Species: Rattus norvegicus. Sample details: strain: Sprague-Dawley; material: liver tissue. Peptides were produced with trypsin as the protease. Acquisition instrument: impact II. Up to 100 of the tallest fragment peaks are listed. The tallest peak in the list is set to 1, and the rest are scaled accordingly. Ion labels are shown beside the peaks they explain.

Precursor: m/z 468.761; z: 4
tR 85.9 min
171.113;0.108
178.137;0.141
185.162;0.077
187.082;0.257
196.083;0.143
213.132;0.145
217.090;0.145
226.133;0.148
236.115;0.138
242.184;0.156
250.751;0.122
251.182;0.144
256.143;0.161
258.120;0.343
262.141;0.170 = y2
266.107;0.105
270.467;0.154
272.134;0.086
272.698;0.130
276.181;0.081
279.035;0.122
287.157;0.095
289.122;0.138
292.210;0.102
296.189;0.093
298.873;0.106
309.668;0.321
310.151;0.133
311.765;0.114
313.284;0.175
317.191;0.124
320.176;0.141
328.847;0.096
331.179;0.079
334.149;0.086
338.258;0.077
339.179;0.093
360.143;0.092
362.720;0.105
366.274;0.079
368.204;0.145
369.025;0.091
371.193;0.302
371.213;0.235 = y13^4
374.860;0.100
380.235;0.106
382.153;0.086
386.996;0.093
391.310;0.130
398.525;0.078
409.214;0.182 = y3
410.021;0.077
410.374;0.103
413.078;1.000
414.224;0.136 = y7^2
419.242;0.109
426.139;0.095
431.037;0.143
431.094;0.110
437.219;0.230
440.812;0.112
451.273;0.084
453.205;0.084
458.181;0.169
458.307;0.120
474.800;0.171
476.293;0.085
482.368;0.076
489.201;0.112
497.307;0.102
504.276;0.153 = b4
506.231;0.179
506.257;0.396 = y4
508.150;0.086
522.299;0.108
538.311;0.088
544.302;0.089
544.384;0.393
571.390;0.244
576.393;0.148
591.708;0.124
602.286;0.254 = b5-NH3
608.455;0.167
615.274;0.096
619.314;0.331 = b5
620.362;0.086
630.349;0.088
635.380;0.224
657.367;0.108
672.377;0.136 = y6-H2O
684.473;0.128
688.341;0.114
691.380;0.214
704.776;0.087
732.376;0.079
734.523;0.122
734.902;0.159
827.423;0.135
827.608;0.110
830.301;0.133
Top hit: KFDLDLLVTHALPFDK (high, 90%)
Elemental formula: C89H138N20O24
Explained intensity: 13%
Backbone bonds with an ion: 7 of 15
Protein: All-trans-retinol dehydrogenase [NAD(+)] ADH4 (Adh4, Q64563)
Precursor neutral mass: 1871.015 Da
Order not fixed by the main ion series: K1-D3, L6-T9, H10-L12, D15-K16